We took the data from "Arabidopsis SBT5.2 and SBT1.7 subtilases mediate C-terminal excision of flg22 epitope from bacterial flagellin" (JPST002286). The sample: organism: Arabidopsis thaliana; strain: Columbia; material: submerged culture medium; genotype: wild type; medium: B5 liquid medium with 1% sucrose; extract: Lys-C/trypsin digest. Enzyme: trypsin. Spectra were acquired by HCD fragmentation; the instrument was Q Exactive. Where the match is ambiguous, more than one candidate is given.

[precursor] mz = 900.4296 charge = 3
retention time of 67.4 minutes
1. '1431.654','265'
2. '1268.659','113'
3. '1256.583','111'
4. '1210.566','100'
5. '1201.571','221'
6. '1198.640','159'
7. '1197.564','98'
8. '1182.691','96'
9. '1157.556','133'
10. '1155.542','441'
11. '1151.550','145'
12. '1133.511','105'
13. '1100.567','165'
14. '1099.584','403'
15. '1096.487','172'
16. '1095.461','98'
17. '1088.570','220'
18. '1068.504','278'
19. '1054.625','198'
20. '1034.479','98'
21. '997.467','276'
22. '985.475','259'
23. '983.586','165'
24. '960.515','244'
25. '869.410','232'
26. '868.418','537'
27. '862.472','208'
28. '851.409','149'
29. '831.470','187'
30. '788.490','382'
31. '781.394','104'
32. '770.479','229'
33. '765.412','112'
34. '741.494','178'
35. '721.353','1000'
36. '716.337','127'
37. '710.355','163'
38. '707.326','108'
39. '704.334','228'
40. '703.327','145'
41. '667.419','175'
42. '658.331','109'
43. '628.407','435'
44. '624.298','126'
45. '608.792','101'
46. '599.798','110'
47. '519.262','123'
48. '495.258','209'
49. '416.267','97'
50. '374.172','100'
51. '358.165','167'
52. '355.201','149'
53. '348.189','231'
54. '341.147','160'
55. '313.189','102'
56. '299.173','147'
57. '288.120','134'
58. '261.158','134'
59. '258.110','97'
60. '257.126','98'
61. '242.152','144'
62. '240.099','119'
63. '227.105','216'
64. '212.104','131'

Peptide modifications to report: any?
No, none to report.

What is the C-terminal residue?
Residue: lysine (K).

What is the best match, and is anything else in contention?
GIQTSEDYRFYAISAEFPEFSNK, probability 99%

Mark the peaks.
721.353: y6, 868.418: y7, 1155.542: y10, 1068.504: y9, 997.467: y8, 1431.654: b12, 348.189: y3, 704.334: y6-NH3, 495.258: y4, 851.409: y7-NH3, 299.173: b3, 703.327: y6-H2O, 261.158: y2, 288.120: internal-SAE, 716.337: b12++, 624.298: y5, 1256.583: y21-NH3++, 707.326: b12-H2O++, 374.172: internal-EFP, 1197.564: b10